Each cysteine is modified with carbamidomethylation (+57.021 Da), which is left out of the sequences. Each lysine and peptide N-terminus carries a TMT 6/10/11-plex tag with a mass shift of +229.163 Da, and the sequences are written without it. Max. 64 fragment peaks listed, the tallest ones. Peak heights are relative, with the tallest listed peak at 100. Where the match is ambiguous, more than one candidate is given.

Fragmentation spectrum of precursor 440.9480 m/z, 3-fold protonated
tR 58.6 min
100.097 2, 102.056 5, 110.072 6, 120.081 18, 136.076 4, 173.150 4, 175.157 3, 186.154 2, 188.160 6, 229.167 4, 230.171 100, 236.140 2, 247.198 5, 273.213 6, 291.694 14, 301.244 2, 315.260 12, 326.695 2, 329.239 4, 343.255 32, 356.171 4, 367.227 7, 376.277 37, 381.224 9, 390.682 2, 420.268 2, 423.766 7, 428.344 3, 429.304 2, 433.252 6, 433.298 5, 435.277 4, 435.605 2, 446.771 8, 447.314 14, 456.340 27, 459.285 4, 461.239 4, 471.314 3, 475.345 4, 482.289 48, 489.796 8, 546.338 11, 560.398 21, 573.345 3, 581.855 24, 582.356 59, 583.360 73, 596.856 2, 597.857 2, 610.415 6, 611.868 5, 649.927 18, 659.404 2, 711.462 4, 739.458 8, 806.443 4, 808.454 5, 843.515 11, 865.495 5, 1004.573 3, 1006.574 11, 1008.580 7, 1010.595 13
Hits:
* LLASM(ox)LAK (moderate, 75%)
* HRTHLAK (very low, 15%)
Peak assignments for the leading candidate: y1 = 376.277 | y2 = 447.314 | y3 = 560.398 | y6 = 865.495 | y6++ = 433.252 | y7++ = 489.796 | b1 = 343.255 | b2 = 456.340 | y2-H2O = 429.304 | a1 = 315.260 | a2 = 428.344 | prec-NH3+++ = 435.277 | whole tag = 230.171

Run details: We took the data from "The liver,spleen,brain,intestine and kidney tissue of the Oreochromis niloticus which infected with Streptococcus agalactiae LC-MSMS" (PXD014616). The origin of the sample is Oreochromis niloticus niloticus. Experimental condition: fraction: 5. For digestion, trypsin was used. Fragment spectra were generated by HCD and measured on Q Exactive.